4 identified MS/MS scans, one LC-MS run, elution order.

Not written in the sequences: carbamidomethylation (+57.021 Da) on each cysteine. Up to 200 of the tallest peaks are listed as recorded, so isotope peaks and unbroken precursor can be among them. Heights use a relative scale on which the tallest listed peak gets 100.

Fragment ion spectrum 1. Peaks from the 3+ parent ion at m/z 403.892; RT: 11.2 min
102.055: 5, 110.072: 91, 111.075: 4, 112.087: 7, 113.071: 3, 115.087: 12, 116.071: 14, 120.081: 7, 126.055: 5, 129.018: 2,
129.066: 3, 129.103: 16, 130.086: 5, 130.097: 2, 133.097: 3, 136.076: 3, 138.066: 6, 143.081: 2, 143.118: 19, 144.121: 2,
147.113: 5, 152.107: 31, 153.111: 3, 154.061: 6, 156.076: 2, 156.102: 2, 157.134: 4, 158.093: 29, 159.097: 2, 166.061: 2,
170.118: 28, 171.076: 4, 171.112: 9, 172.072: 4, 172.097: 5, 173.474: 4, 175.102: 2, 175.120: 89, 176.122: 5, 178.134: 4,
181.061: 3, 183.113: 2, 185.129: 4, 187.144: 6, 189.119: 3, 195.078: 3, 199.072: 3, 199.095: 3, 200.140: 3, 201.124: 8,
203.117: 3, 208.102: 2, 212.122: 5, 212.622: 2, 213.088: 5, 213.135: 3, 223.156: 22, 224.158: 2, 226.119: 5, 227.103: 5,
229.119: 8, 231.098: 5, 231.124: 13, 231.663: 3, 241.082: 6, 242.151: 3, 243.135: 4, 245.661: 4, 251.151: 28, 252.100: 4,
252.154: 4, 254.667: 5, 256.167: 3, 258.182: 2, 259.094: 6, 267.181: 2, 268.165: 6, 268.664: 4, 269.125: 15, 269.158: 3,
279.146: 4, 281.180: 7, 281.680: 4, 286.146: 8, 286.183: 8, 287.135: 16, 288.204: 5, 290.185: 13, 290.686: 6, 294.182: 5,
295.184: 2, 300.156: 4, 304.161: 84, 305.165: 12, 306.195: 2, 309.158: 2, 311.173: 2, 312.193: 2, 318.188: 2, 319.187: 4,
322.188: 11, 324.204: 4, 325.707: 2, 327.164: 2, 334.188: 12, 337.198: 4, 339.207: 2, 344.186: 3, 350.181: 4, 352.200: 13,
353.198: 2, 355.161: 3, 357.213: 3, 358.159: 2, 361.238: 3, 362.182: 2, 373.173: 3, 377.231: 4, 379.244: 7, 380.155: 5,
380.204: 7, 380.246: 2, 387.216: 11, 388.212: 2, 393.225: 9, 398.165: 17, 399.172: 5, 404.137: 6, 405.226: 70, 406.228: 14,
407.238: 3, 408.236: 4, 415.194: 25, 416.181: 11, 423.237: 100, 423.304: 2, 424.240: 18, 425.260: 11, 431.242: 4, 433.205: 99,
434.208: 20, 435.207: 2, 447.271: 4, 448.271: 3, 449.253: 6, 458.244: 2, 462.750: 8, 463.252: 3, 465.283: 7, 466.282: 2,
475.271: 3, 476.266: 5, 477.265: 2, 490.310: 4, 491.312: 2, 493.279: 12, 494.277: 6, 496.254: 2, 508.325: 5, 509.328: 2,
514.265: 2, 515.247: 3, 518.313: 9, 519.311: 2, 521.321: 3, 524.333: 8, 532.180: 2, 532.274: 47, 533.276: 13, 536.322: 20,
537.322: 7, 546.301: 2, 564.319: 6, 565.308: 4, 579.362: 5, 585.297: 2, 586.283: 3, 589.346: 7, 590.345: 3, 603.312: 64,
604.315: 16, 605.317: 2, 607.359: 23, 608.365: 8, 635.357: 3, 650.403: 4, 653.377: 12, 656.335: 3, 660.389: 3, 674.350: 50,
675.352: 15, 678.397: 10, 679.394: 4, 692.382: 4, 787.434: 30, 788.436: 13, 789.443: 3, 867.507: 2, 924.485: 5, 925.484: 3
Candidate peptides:
* AK[hydroxyisobutyryl]HLAAVEER: 90%
Monoisotopic mass: 1208.6513 Da
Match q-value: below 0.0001
Observed mass: 1208.654 Da
Annotation:
102.055 → immonium E
110.072 → immonium H
111.075 → immonium H isotope
112.087 → immonium R-NH3
115.087 → int. AA-CO
143.081 → int. AA
143.118 → int. AV-CO
144.121 → int. AV-CO isotope
157.134 → int. LA-CO
158.093 → y1-NH3
159.097 → y1-NH3 isotope
171.112 → int. AV
175.120 → y1
176.122 → y1 isotope
185.129 → int. LA
201.124 → int. VE-CO
203.117 → b3-H2O++
208.102 → y3-H2O++
212.122 → b3++
212.622 → b3++ isotope
223.156 → int. HL-CO
224.158 → int. HL-CO isotope
229.119 → int. VE
231.098 → int. EE-CO
241.082 → int. EE-H2O
242.151 → int. AAV
251.151 → int. HL
252.154 → int. HL isotope
256.167 → int. LAA
258.182 → a2
259.094 → int. EE
268.165 → b2-H2O
287.135 → y2-NH3
300.156 → int. AVE
304.161 → y2
305.165 → y2 isotope
322.188 → int. HLA
324.204 → int. K[hydroxyisobutyryl]H-CO
352.200 → int. K[hydroxyisobutyryl]H
358.159 → int. VEE
393.225 → int. HLAA
415.194 → y3-H2O
416.181 → y3-NH3
423.237 → b3
424.240 → b3 isotope
433.205 → y3
434.208 → y3 isotope
435.207 → y3 2nd isotope
462.750 → y8++
463.252 → y8++ isotope
465.283 → int. K[hydroxyisobutyryl]HL
466.282 → int. K[hydroxyisobutyryl]HL isotope
508.325 → a4
509.328 → a4 isotope
514.265 → y4-H2O
515.247 → y4-NH3
518.313 → b4-H2O
519.311 → b4-H2O isotope
532.274 → y4
533.276 → y4 isotope
536.322 → b4
537.322 → b4 isotope
579.362 → a5
585.297 → y5-H2O
586.283 → y5-NH3
589.346 → b5-H2O
590.345 → b5-H2O isotope
603.312 → y5
604.315 → y5 isotope
605.317 → y5 2nd isotope
607.359 → b5
608.365 → b5 isotope
650.403 → a6
656.335 → y6-H2O
660.389 → b6-H2O
674.350 → y6
675.352 → y6 isotope
678.397 → b6
787.434 → y7
788.436 → y7 isotope
789.443 → y7 2nd isotope
924.485 → y8
925.484 → y8 isotope

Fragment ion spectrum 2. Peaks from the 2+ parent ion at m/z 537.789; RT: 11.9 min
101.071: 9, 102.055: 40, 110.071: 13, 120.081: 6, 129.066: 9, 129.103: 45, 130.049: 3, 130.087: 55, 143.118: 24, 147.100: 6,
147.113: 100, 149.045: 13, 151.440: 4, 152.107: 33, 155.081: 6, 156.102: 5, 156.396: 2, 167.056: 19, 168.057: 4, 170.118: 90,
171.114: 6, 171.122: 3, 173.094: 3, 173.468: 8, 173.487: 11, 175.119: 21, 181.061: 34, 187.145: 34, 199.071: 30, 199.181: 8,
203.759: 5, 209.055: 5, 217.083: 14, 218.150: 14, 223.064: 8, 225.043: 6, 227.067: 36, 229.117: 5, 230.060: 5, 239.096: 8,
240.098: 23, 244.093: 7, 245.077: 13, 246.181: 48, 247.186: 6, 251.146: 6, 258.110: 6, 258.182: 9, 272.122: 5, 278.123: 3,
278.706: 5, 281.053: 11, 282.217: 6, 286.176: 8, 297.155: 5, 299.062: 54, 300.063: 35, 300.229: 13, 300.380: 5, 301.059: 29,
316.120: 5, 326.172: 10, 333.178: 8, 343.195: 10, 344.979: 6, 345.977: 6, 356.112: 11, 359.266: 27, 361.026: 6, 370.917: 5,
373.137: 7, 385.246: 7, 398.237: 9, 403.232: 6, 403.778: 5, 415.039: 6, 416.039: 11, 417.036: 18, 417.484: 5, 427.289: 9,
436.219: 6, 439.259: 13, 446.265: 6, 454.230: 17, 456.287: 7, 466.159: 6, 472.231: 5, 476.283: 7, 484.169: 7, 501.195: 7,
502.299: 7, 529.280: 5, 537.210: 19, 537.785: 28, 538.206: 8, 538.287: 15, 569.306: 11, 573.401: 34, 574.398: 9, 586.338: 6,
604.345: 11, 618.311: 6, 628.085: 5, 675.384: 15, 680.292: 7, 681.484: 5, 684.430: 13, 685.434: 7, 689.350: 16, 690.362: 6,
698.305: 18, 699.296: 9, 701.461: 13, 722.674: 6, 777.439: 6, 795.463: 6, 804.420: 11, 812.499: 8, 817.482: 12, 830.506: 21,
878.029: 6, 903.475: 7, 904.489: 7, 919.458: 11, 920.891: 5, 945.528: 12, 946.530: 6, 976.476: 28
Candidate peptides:
* EDEQK[hydroxyisobutyryl]LVK: 90%
Monoisotopic mass: 1073.5605 Da
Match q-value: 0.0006
Organism: Mus musculus
Observed mass: 1073.563 Da
Annotation:
101.071 → immonium Q
102.055 → a1
129.103 → y1-H2O
130.087 → y1-NH3
147.113 → y1
217.083 → a2
227.067 → b2-H2O
245.077 → b2
246.181 → y2
247.186 → y2 isotope
356.112 → b3-H2O
359.266 → y3
373.137 → int. DEQ
427.289 → int. K[hydroxyisobutyryl]LV
484.169 → b4-H2O
529.280 → precursor-NH3++
537.785 → precursor++
538.287 → precursor++ isotope
573.401 → y4
684.430 → y5-NH3
685.434 → y5-NH3 isotope
698.305 → b5-H2O
701.461 → y5
812.499 → y6-H2O
830.506 → y6
945.528 → y7
946.530 → y7 isotope

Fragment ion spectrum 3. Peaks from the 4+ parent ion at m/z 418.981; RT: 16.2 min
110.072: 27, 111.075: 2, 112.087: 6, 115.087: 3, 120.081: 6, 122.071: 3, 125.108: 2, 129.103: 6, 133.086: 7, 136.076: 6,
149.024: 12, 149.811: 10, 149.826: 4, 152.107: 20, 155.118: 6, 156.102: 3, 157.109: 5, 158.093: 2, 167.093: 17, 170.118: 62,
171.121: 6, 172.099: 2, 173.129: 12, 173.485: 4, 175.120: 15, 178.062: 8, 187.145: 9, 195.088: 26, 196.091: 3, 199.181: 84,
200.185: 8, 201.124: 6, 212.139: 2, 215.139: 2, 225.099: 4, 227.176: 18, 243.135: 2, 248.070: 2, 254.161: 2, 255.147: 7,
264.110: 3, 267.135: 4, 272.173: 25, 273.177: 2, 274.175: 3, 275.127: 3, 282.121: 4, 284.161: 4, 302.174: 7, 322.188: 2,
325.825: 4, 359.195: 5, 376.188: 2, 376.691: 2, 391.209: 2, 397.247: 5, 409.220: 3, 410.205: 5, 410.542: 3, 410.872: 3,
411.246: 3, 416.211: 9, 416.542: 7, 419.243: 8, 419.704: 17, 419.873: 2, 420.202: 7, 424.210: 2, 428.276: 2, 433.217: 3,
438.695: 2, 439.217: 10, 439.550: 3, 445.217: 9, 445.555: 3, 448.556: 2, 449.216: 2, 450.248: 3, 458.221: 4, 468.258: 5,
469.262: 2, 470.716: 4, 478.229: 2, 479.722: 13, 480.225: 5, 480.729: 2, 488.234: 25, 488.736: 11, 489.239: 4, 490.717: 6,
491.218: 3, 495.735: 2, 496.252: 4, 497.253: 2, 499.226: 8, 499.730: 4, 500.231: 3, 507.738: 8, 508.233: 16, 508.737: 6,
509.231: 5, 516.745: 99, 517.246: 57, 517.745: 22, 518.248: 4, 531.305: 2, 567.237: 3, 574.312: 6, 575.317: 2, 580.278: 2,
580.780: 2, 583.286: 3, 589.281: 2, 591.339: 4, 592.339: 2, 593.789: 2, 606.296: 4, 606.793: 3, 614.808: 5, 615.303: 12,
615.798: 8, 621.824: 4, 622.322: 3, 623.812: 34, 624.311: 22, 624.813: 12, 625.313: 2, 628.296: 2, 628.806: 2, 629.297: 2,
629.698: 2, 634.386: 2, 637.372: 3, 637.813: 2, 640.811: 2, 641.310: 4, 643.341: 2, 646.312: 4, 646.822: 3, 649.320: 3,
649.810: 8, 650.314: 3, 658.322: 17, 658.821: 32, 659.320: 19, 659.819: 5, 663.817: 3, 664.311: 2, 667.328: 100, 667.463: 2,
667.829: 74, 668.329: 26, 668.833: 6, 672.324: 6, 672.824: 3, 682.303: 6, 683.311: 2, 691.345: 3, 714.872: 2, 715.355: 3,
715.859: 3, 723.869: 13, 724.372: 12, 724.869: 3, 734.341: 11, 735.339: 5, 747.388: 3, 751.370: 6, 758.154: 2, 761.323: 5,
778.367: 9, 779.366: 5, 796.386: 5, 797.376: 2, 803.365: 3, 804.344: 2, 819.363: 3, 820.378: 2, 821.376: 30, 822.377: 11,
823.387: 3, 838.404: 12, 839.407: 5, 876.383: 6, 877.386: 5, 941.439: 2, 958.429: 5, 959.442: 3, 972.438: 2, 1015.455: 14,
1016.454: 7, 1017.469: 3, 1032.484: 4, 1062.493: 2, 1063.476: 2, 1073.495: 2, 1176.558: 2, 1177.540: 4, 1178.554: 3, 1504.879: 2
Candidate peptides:
* LLLSK[hydroxyisobutyryl]GHSCYRPR: 90%
Monoisotopic mass: 1671.8879 Da
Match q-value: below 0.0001
Organism: Mus musculus
Observed mass: 1671.895 Da
Annotation:
110.072 → immonium H
111.075 → immonium H isotope
112.087 → immonium R-NH3
136.076 → immonium Y
157.109 → y1-H2O
158.093 → y1-NH3
167.093 → int. GH-CO
173.129 → int. LS-CO
175.120 → y1
195.088 → int. GH
196.091 → int. GH isotope
199.181 → a2
200.185 → a2 isotope
201.124 → int. LS
225.099 → int. HS
227.176 → b2
248.070 → int. SC
254.161 → y2-H2O
255.147 → y2-NH3
264.110 → int. GHS-H2O
272.173 → y2
273.177 → y2 isotope
274.175 → int. SK[hydroxyisobutyryl]-CO
282.121 → int. GHS
284.161 → int. SK[hydroxyisobutyryl]-H2O
302.174 → int. SK[hydroxyisobutyryl]
325.825 → y7+++
359.195 → int. SK[hydroxyisobutyryl]G
376.188 → y5++
376.691 → y5++ isotope
409.220 → int. K[hydroxyisobutyryl]GH
411.246 → y3-NH3
416.211 → y9+++
416.542 → y9+++ isotope
428.276 → y3
445.217 → y10+++
445.555 → y10+++ isotope
479.722 → y7-NH3++
480.225 → y7-NH3++ isotope
480.729 → y7-NH3++ 2nd isotope
488.234 → y7++
488.736 → y7++ isotope
489.239 → y7++ 2nd isotope
496.252 → int. SK[hydroxyisobutyryl]GH
497.253 → int. SK[hydroxyisobutyryl]GH isotope
507.738 → y8-H2O++
508.233 → y8-NH3++
508.737 → y8-NH3++ isotope
516.745 → y8++
517.246 → y8++ isotope
517.745 → y8++ 2nd isotope
518.248 → y8++ 3rd isotope
567.237 → int. SCYR
574.312 → y4-NH3
575.317 → y4-NH3 isotope
591.339 → y4
592.339 → y4 isotope
614.808 → b10-NH3++
615.303 → y9-NH3++
623.812 → y9++
624.311 → y9++ isotope
624.813 → y9++ 2nd isotope
625.313 → y9++ 3rd isotope
658.322 → y10-H2O++
658.821 → y10-NH3++
659.320 → y10-NH3++ isotope
659.819 → y10-NH3++ 2nd isotope
667.328 → y10++
667.829 → y10++ isotope
668.329 → y10++ 2nd isotope
668.833 → y10++ 3rd isotope
714.872 → y11-H2O++
715.355 → y11-NH3++
715.859 → y11-NH3++ isotope
723.869 → y11++
724.372 → y11++ isotope
724.869 → y11++ 2nd isotope
734.341 → y5-NH3
735.339 → y5-NH3 isotope
751.370 → y5
821.376 → y6-NH3
822.377 → y6-NH3 isotope
823.387 → y6-NH3 2nd isotope
838.404 → y6
839.407 → y6 isotope
958.429 → y7-NH3
1015.455 → y8-NH3
1016.454 → y8-NH3 isotope
1032.484 → y8

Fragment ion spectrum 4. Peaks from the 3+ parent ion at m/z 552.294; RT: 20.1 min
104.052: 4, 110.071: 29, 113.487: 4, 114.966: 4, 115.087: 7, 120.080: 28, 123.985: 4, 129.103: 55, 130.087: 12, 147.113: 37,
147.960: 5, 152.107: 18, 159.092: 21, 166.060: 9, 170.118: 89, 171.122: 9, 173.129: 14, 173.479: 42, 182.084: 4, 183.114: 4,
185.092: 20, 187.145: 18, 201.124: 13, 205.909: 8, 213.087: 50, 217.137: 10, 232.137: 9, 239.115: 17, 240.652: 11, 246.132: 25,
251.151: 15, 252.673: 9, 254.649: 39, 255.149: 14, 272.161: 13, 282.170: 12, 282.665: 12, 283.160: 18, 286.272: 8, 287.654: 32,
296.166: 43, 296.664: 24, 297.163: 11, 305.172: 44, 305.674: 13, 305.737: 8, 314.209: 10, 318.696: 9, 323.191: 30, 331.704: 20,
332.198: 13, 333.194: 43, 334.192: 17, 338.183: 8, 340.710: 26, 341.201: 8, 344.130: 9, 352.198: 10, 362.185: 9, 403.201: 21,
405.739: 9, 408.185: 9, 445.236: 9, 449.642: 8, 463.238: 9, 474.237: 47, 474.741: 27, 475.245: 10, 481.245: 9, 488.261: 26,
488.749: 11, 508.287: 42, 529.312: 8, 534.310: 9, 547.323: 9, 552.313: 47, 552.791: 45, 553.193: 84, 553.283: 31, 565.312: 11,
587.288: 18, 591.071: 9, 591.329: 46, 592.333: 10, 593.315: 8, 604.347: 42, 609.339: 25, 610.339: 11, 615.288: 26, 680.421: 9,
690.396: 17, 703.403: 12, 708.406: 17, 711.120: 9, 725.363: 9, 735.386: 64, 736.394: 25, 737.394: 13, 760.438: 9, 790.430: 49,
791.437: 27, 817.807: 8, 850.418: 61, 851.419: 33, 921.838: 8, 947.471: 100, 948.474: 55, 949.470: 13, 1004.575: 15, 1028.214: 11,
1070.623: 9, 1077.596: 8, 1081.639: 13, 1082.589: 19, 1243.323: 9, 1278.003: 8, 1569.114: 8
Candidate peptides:
* KEIHTVPDMGK[hydroxyisobutyryl]WK: 90%
Monoisotopic mass: 1653.8549 Da
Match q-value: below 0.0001
Organism: Mus musculus
Observed mass: 1653.860 Da
Annotation:
104.052 → immonium M
110.071 → immonium H
129.103 → y1-H2O
130.087 → y1-NH3
147.113 → y1
159.092 → immonium W
173.129 → int. TV-CO
183.114 → int. TV-H2O
185.092 → int. PD-CO
201.124 → int. TV
213.087 → int. PD
239.115 → int. HT
246.132 → b4-NH3++
251.151 → int. IH
254.649 → b4++
255.149 → b4++ isotope
272.161 → int. GK[hydroxyisobutyryl]
296.166 → b5-H2O++
296.664 → b5-NH3++
297.163 → b5-NH3++ isotope
305.172 → b5++
305.674 → b5++ isotope
333.194 → y2
338.183 → int. HTV
344.130 → int. PDM
352.198 → int. IHT
403.201 → int. MGK[hydroxyisobutyryl]
474.237 → y7++
474.741 → y7++ isotope
475.245 → y7++ 2nd isotope
481.245 → int. EIHT
508.287 → b4
529.312 → y3-H2O
547.323 → y3
591.329 → b5-H2O
592.333 → b5-H2O isotope
604.347 → y4
609.339 → b5
610.339 → b5 isotope
690.396 → b6-H2O
708.406 → b6
735.386 → y5
736.394 → y5 isotope
737.394 → y5 2nd isotope
850.418 → y6
851.419 → y6 isotope
947.471 → y7
948.474 → y7 isotope
949.470 → y7 2nd isotope

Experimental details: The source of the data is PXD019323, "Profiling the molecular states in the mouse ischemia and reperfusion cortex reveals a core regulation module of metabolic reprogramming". The sample comes from Mus musculus. Brain tissue lysed in 8 M urea, reduced, alkylated, trypsin digested; lactylpeptides enriched with pan anti-lactyllysine antibody beads; nanoLC (EASY-nLC 1000, 15 cm C18) on Q Exactive Plus, DDA top 12. The sample was digested using trypsin. Spectra from Q Exactive Plus, fragmentation method HCD.